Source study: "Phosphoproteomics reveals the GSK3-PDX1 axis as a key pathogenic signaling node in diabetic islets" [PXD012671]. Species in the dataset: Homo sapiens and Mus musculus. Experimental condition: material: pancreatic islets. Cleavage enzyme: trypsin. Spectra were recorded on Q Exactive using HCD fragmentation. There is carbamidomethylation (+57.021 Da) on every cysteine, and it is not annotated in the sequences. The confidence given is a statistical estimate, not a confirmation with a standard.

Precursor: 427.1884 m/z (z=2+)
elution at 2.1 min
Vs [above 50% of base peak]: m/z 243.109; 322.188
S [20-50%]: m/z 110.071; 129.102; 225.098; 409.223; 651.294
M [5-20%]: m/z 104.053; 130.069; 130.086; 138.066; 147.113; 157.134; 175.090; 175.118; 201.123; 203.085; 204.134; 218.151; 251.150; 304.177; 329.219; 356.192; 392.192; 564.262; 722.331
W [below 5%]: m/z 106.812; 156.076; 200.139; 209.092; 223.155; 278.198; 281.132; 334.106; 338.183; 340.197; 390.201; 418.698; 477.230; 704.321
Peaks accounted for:
129.102 → y1-H2O
651.294 → y7
147.113 → y1
175.090 → a2
104.053 → Imm-M
722.331 → y8
204.134 → y2
130.086 → y1-NH3
203.085 → b2
564.262 → y6
477.230 → y5
704.321 → y8-H2O
390.201 → y4
Peptide: MASSSGEGK (confidence 99%)
Elemental formula: C32H56N10O15S | Intensity explained: 30% | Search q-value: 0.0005 | Order taken from the database: G6-E7